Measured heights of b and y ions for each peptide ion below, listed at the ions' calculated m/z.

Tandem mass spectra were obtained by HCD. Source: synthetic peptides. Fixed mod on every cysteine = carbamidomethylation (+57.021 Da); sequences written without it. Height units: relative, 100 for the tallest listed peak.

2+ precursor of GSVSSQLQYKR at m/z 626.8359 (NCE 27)
[145.061,5] (b2),
[175.119,31] (y1),
[244.129,13] (b3),
[303.214,14] (y2),
[331.161,22] (b4),
[418.193,3] (b5),
[418.243,6] (y6^2),
[461.759,27] (y7^2),
[466.277,32] (y3),
[505.275,100] (y8^2),
[546.252,4] (b6),
[554.809,64] (y9^2),
[594.336,46] (y4),
[598.325,16] (y10^2),
[659.336,9] (b7),
[707.420,46] (y5),
[787.394,3] (b8),
[835.478,34] (y6),
[922.510,62] (y7),
[950.458,4] (b9),
[1009.543,98] (y8),
[1078.553,3] (b10),
[1108.611,6] (y9)

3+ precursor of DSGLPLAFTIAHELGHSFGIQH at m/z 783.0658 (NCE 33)
[156.077,76] (y1),
[203.066,20] (b2),
[260.088,93] (b3),
[284.135,20] (y2),
[373.172,29] (b4),
[397.219,7] (y3),
[454.241,17] (y4),
[470.225,5] (b5),
[583.309,5] (b6),
[601.309,15] (y5),
[631.307,10] (y11^2),
[654.346,2] (b7),
[666.826,12] (y12^2),
[688.341,22] (y6),
[723.368,7] (y13^2),
[773.892,15] (y14^2),
[825.400,10] (y7),
[847.426,29] (y15^2),
[873.944,5] (b17^2),
[882.422,17] (y8),
[882.944,39] (y16^2),
[939.487,15] (y17^2),
[988.013,100] (y18^2),
[995.506,12] (y9),
[1124.548,7] (y10),
[1261.607,10] (y11),
[1332.644,7] (y12)

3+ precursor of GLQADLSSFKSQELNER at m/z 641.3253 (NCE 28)
[171.113,26] (b2),
[175.119,4] (y1),
[299.171,27] (b3),
[370.208,8] (b4),
[418.204,4] (y3),
[438.215,1] (y7^2),
[485.235,4] (b5),
[502.262,6] (y8^2),
[531.289,6] (y4),
[575.796,9] (y9^2),
[598.320,4] (b6),
[619.312,23] (y10^2),
[660.331,8] (y5),
[662.828,56] (y11^2),
[685.352,1] (b7),
[719.370,30] (y12^2),
[776.884,53] (y13^2),
[788.390,4] (y6),
[812.402,100] (y14^2),
[875.422,12] (y7),
[876.432,52] (y15^2),
[1003.517,3] (y8),
[1150.585,1] (y9),
[1237.617,1] (y10)

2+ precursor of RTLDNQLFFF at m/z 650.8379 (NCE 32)
[166.086,20] (y1),
[300.659,6] (b5^2),
[313.155,45] (y2),
[364.688,16] (b6^2),
[371.240,5] (b3),
[421.230,5] (b7^2),
[460.223,1] (y3),
[486.267,14] (b4),
[494.764,1] (b8^2),
[600.310,7] (b5),
[728.369,66] (b6),
[841.453,79] (b7),
[988.521,100] (b8),
[1135.589,12] (b9)

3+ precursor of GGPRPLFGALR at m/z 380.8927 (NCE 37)
[115.050,10] (b2),
[175.119,51] (y1),
[180.124,1] (y3^2),
[184.606,6] (b4^2),
[212.103,2] (b3),
[233.132,14] (b5^2),
[288.203,24] (y2),
[289.674,1] (b6^2),
[359.240,14] (y3),
[368.204,28] (b4),
[416.262,100] (y4),
[465.257,5] (b5),
[513.814,8] (y9^2),
[563.330,31] (y5),
[578.341,35] (b6),
[676.414,5] (y6),
[773.467,12] (y7),
[782.431,2] (b8)

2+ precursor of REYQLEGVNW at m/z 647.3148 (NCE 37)
[205.097,32] (y1),
[286.151,6] (b2),
[319.140,26] (y2),
[345.682,2] (b5^2),
[449.214,10] (b3),
[577.273,40] (b4),
[690.357,28] (b5),
[819.400,48] (b6),
[876.421,100] (b7),
[975.489,30] (b8),
[1089.532,33] (b9)

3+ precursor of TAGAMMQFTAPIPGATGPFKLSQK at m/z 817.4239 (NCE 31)
[147.113,7] (y1),
[173.092,19] (b2),
[230.114,32] (b3),
[275.171,3] (y2),
[301.151,24] (b4),
[362.203,11] (y3),
[424.255,1] (y7^2),
[432.191,15] (b5),
[452.766,2] (y8^2),
[475.287,7] (y4),
[503.290,2] (y9^2),
[538.809,2] (y10^2),
[563.232,6] (b6),
[567.319,4] (y11^2),
[603.382,5] (y5),
[615.846,100] (y12^2),
[672.388,3] (y13^2),
[691.290,6] (b7),
[720.914,15] (y14^2),
[756.433,16] (y15^2),
[806.956,4] (y16^2),
[838.359,5] (b8),
[847.504,11] (y7),
[880.491,5] (y17^2),
[904.525,15] (y8),
[939.406,1] (b9),
[944.520,4] (y18^2),
[1005.573,13] (y9),
[1010.040,4] (y19^2),
[1075.560,1] (y20^2),
[1076.610,4] (y10),
[1133.631,12] (y11),
[1230.684,82] (y12),
[1343.768,3] (y13),
[1440.821,23] (y14),
[1511.858,3] (y15),
[1612.906,3] (y16),
[1759.974,1] (y17)